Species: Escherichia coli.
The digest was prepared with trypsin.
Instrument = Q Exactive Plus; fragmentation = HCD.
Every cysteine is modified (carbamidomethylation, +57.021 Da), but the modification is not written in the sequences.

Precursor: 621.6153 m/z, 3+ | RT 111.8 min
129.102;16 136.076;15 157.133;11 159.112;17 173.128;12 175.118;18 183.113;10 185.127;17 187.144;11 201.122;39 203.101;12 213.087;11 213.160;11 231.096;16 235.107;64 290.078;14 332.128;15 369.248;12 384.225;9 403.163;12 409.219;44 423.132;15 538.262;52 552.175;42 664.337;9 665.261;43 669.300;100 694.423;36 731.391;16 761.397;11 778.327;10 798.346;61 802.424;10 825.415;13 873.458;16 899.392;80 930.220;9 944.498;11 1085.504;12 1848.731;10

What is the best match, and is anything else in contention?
{"DFCELISVTEMEAYR": "confident, 99%"}

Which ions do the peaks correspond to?
136.08 is imm. Y; 173.13 is int(IS-CO); 175.12 is y1; 183.11 is int(IS-H2O); 201.12 is int(IS); 203.10 is int(TE-CO); 213.09 is int(TE-H2O); 231.10 is int(TE); 235.11 is a2; 290.08 is int(CE); 332.13 is int(MEA); 403.16 is int(CEL); 409.22 is y3; 423.13 is b3; 538.26 is y4; 552.18 is b4; 665.26 is b5; 669.30 is y5; 798.35 is y6; 899.39 is y7; 1085.50 is y9

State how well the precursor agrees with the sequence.
The theoretical m/z is 621.6148, which gives an error of +0.8 ppm.

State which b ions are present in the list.
b3, b4 and b5.

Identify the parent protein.
Protein TraJ (traJ, P06626), residues 68 to 82.